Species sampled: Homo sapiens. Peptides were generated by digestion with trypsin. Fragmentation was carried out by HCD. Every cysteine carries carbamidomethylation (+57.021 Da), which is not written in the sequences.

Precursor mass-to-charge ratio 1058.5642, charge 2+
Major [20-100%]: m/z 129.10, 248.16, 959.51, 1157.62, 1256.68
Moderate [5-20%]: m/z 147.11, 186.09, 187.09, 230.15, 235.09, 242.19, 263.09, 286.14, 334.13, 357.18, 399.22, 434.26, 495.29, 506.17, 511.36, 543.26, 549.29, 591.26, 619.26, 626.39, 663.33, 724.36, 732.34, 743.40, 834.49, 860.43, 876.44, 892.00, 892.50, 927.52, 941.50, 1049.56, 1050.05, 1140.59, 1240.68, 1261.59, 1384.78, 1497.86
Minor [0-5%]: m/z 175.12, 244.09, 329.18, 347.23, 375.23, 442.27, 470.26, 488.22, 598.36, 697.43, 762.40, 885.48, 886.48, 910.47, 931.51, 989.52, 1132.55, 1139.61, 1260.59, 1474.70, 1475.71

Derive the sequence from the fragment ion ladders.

The neutral mass of the precursor (m/z 1058.5642, 2+) is 2115.114 Da.

y series, reading in from the C-terminus, initial value water plus a proton (19.018):
y1 147.11: +128.09 = K
y2 248.16: +101.05 = T
y3 347.23: +99.07 = V
y4 434.26: +87.03 = S
y5 549.29: +115.03 = D
y6 663.33: +114.04 = N
y7 762.40: +99.07 = V
y8 876.44: +114.04 = N
y9 989.52: +113.08 = L/I
y11 1157.62: +168.10 = tentatively A + P, order unknown
y12 1256.68: +99.06 = V
y13 1384.78: +128.10 = K
y14 1497.86: +113.08 = L/I
The last y ion falls 618.26 short of MH+, which corresponds to residues not identified by this step

From a start of one proton (1.007), the b ions read from the N-terminal end:
b2 263.09: +262.08 = tentatively D + F, or M + M, order unknown
b3 334.13: +71.04 = A
b5 506.17: +172.04 = tentatively D + G, order unknown
b6 619.26: +113.09 = L/I
b7 732.34: +113.08 = L/I
b8 860.43: +128.09 = K
b9 959.51: +99.08 = V
b(n) 1240.68: +281.17 = residues not identified by this step

Reading, N- to C-terminus: <262.08>A<172.04>LLKV<168.10>LNVNDSVTK (unresolved stretches are given as masses). Each L may be isoleucine.

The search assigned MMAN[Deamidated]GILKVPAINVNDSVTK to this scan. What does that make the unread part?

262.08 Da is MM, whose residues add up to 262.081.
172.04 Da is N[Deamidated]G, whose residues add up to 172.048.
168.10 Da is PA, whose residues add up to 168.090.
The whole peptide comes to 2115.107 Da, against 2115.114 measured.

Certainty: 99%
Fragment ions: 1157.62 [y11], 959.51 [b9], 248.16 [y2], 1256.68 [y12], 129.10 [y1-H2O], 434.26 [y4], 834.49 [y16^2], 1384.78 [y13], 876.44 [y8], 263.09 [b2], 242.19 [internal-LK], 619.26 [b6], 941.50 [b9-H2O], 663.33 [y6], 1050.05 [parent-NH3^2], 1497.86 [y14], 235.09 [a2], 591.26 [a6], 860.43 [b8], 732.34 [b7], 892.50 [y17^2 M+1], 286.14 [internal-N[Deamidated]GI], 506.17 [b5], 892.00 [y17^2], 1049.56 [parent-H2O^2], 399.22 [internal-N[Deamidated]GIL], 147.11 [y1], 334.13 [b3], 1140.59 [y11-NH3], 927.52 [y18^2], 1240.68 [b12], 357.18 [internal-AN[Deamidated]GI], 549.29 [y5], 230.15 [y2-H2O], 495.29 [internal-PAINV], 762.40 [y7], 347.23 [y3], 1139.61 [y11-H2O], 244.09 [internal-AN[Deamidated]G], 989.52 [y9], 931.51 [a9]